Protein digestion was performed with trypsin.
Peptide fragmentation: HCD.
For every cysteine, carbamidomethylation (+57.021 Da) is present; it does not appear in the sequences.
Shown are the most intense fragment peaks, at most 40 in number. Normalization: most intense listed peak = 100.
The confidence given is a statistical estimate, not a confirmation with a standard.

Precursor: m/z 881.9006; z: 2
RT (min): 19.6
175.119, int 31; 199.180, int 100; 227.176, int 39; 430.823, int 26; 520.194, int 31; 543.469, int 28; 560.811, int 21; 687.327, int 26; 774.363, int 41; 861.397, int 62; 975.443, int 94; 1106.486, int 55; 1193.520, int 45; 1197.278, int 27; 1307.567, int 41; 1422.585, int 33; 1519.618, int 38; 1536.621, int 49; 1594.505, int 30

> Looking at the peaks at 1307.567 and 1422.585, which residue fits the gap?
Measured gap 115.018 versus residue mass 115.027: a match to aspartate (D).

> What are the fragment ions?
[(175.119, "y(1)+ +R"), (687.327, "y(5)+"), (774.363, "y(6)+ +S"), (861.397, "y(7)+ +S"), (975.443, "y(8)+ +N"), (1106.486, "y(9)+ +M"), (1193.520, "y(10)+ +S"), (1307.567, "y(11)+ +N"), (1422.585, "y(12)+ +D"), (1536.621, "y(13)+ +N"), (227.176, "b(2)+ +II"), (1519.618, "y(13)-NH3+"), (199.180, "a(2)+")]

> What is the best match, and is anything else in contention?
IINDNSMNSSNNHFR (high)

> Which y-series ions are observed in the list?
y1, y5, y6, y7, y8, y9, y10, y11, y12 and y13.

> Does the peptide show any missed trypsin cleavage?
Zero missed sites.